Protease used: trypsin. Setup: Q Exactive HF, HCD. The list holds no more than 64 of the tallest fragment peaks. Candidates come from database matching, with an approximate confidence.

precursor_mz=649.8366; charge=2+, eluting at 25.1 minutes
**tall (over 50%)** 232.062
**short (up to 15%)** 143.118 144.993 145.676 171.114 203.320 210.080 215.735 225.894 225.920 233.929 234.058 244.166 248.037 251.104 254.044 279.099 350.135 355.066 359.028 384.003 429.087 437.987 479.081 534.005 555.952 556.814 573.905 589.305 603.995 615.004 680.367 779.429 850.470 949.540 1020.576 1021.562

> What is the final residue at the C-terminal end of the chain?
K (lysine).

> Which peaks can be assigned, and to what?
ion	m/z
y2+	244.166
y6+	680.367
y7+	779.429
y8+	850.470
y9+	949.540
y10+	1020.576
b2+	279.099
b3+	350.135
a2+	251.104

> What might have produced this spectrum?
1. DYAVAVYTTAPK | 99%

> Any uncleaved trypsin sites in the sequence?
None present.

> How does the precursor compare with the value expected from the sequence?
m/z (calc) = 649.8350; error = +2.5 ppm.

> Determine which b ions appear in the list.
b2 and b3.